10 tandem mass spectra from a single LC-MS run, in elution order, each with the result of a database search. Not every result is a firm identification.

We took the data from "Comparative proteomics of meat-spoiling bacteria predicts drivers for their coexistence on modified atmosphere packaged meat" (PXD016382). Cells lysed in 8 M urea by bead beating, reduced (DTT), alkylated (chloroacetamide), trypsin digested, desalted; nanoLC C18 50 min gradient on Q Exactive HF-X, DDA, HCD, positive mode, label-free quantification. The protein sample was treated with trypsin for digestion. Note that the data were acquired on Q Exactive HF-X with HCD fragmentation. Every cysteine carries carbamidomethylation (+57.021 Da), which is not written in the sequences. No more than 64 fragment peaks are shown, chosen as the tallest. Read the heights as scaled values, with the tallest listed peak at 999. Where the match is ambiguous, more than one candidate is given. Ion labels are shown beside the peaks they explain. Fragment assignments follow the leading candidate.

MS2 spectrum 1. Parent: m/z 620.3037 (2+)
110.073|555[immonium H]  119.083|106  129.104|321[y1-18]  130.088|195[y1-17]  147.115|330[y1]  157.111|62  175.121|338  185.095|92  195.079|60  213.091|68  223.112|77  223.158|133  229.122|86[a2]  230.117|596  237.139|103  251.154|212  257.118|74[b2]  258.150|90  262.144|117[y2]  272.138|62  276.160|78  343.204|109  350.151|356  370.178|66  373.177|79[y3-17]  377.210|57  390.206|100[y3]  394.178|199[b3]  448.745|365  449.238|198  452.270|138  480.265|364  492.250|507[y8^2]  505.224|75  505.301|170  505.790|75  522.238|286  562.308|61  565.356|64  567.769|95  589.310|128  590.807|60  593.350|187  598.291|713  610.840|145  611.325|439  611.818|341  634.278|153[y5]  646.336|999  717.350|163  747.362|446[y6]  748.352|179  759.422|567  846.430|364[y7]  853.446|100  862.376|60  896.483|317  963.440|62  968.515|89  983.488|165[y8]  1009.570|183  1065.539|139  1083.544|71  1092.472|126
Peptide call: (+26)-TEHVIEDQDK
Reliability: probable, 85%
Could also be: -
Bond coverage: 7 of 9; Species: Brochothrix thermosphacta; Observed mass: 1238.593 Da

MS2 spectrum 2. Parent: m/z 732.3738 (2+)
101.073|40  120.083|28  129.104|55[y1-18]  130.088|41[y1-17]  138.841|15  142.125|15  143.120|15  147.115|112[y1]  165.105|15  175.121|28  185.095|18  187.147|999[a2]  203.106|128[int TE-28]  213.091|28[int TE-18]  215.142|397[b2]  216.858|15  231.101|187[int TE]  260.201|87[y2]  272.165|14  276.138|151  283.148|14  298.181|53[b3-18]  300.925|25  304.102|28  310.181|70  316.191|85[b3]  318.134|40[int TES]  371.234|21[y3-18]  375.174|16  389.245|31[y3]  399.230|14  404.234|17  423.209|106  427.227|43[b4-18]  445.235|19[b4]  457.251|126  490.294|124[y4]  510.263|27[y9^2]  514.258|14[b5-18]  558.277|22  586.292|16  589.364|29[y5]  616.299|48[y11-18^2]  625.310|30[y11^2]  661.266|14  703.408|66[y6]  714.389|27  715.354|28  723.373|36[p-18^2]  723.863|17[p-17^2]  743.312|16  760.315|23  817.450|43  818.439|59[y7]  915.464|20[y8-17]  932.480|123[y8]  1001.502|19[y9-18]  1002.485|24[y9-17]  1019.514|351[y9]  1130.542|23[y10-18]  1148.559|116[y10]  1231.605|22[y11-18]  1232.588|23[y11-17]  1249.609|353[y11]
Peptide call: TITESNN(deam)NVTEIK
Reliability: favoured, 70%
Could also be: TITESN(deam)NNVTEIK [outside chance, 25%]
Observed mass: 1462.733 Da

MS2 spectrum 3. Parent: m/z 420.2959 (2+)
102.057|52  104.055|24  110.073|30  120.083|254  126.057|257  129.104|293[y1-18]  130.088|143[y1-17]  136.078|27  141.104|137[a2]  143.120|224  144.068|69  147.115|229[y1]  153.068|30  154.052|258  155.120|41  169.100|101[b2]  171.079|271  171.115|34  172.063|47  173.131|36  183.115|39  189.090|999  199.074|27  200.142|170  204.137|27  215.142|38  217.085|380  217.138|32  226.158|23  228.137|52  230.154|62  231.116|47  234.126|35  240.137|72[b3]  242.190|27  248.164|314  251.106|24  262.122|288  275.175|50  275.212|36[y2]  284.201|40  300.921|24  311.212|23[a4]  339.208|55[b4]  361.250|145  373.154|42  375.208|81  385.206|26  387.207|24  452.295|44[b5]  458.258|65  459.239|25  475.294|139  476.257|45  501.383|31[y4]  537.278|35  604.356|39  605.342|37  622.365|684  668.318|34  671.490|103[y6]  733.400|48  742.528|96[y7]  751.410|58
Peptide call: PAAVLLKK
Reliability: probable, 90%
Could also be: -
Bond coverage: 7 of 7; Observed mass: 838.577 Da; Cleavage: one end was not made by the enzyme

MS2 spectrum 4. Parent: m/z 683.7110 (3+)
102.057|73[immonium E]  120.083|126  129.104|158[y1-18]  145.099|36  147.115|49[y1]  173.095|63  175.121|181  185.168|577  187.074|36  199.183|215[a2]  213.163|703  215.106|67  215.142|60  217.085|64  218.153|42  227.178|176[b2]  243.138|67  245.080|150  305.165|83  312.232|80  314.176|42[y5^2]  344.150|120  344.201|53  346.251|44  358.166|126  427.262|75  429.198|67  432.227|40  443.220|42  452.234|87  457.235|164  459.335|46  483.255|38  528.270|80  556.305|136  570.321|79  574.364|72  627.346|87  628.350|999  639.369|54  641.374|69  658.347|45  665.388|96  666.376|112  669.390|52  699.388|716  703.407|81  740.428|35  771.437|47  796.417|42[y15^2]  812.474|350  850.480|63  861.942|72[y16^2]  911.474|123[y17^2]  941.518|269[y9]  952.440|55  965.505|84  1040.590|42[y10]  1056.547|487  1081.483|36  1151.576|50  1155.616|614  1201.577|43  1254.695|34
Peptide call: ILVMDEGHLVGVGTHETLK as its M+1 isotope
Reliability: probable, 90%
Could also be: -
Bond coverage: 7 of 18; Observed mass: 2048.111 Da (M+1 peak)

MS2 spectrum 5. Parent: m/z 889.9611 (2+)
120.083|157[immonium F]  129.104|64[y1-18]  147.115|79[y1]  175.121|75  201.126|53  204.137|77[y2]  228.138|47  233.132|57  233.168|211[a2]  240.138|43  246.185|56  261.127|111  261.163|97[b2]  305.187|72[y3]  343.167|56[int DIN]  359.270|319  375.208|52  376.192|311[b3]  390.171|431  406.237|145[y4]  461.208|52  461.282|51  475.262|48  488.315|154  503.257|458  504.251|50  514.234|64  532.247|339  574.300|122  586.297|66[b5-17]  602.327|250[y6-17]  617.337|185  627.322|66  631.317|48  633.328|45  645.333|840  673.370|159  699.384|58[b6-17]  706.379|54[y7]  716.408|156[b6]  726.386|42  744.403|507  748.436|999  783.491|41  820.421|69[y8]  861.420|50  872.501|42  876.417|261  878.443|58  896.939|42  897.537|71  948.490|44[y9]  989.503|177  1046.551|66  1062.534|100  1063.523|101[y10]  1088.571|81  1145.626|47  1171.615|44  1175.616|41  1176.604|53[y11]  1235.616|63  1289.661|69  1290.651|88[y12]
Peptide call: FIDINLN(deam)QNSNVTTGK
Reliability: probable, 85%
Could also be: FIDIN(deam)LNQNSNVTTGK [outside chance, 10%]; FIDINLNQNSNVTTGK as its M+1 isotope [outside chance, 5%]
Bond coverage: 12 of 15; Species: Brochothrix thermosphacta; Observed mass: 1777.908 Da

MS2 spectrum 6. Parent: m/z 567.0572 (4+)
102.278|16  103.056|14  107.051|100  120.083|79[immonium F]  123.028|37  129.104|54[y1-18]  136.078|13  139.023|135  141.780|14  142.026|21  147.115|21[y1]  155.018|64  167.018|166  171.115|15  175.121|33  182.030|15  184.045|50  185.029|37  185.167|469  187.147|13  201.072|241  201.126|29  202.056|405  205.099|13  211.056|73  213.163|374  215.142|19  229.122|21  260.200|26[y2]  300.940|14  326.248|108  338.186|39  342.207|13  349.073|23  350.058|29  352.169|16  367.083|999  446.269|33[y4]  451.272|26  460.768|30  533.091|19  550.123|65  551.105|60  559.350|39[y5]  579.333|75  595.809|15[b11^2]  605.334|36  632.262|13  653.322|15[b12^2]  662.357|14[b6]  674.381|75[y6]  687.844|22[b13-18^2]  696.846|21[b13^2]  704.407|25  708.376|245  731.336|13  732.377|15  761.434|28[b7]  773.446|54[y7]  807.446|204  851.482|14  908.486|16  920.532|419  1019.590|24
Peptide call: KIDFSAVKEGDDSVVDLGELK as its M+1 isotope
Reliability: probable, 90%
Could also be: -
Bond coverage: 11 of 20; Species: Brochothrix thermosphacta; Observed mass: 2264.200 Da (M+1 peak)

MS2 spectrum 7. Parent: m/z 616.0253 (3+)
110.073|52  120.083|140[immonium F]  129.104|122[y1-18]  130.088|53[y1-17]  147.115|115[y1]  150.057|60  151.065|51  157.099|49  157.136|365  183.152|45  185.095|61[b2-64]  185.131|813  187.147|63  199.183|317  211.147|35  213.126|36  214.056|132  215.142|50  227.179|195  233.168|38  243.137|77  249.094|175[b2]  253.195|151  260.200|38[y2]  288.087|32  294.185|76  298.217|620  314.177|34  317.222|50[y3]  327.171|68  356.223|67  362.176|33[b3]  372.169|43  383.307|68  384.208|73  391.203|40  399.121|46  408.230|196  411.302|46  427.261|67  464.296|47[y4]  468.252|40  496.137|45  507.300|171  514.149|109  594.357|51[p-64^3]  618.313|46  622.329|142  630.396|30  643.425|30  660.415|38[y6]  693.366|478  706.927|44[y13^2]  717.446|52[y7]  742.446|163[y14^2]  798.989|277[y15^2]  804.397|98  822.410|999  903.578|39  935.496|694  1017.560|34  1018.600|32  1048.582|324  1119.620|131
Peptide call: TM(ox)IALREPSLGPVFGLK as its M+1 isotope
Reliability: probable, 90%
Could also be: -
Bond coverage: 9 of 16; Species: Brochothrix thermosphacta; Observed mass: 1845.054 Da (M+1 peak)

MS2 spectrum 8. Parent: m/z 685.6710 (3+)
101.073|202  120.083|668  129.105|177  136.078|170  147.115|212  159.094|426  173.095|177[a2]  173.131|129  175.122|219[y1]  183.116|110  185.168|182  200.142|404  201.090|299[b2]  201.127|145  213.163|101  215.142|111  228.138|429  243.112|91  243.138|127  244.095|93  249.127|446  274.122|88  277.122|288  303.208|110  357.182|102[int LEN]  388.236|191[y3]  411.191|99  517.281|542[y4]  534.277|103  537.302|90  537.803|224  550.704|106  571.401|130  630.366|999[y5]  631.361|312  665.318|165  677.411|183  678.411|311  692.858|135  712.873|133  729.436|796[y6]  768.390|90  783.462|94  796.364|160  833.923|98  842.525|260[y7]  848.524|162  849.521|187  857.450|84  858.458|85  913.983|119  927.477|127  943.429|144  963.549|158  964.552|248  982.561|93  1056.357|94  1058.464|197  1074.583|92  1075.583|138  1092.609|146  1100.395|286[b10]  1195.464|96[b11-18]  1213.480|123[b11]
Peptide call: AEIETMNDGDILVLENVR, carrying an aluminium ion in place of three protons (+23.958 Da) at an undetermined site
Reliability: uncertain, 40%
Could also be: -
Observed mass: 2053.991 Da

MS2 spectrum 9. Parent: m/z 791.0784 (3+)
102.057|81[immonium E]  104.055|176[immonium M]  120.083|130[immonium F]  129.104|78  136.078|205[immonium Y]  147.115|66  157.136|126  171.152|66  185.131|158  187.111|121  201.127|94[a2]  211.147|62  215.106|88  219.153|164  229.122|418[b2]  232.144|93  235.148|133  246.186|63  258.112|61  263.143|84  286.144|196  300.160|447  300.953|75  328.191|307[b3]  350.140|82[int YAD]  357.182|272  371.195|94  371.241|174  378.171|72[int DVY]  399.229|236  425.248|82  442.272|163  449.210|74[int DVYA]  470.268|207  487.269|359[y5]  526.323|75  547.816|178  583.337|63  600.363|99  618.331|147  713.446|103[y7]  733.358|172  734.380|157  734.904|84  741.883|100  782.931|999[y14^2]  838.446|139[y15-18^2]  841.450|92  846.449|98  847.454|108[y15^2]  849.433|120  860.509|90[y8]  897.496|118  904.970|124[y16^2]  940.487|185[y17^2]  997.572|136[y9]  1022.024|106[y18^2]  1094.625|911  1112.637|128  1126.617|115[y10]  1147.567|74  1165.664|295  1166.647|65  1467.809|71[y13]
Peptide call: IDVYADEPPMIEHFIIPGGTR as its M+1 isotope
Reliability: secure, 99%
Could also be: -
Bond coverage: 12 of 20; Species: Brochothrix thermosphacta; Observed mass: 2370.213 Da (M+1 peak)

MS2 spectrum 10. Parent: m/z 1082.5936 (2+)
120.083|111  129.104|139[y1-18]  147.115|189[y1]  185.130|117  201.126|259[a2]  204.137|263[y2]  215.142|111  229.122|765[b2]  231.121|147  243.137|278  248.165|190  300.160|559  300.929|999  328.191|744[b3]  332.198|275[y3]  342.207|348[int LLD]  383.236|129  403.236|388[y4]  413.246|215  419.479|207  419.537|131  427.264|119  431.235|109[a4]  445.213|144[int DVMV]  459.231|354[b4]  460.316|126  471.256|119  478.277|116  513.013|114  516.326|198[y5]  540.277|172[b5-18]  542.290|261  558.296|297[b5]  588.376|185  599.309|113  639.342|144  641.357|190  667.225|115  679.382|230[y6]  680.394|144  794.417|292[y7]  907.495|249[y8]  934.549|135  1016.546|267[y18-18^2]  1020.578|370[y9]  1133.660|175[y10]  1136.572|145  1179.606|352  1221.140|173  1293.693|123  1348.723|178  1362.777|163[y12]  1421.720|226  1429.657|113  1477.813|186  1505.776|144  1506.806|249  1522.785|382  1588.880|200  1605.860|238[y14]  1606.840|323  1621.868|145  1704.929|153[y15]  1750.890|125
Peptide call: LDVMVENTQILLDYLAQGK as its M+1 isotope
Reliability: secure, 98%
Could also be: -
Bond coverage: 15 of 18; Species: Brochothrix thermosphacta; Observed mass: 2163.173 Da (M+1 peak)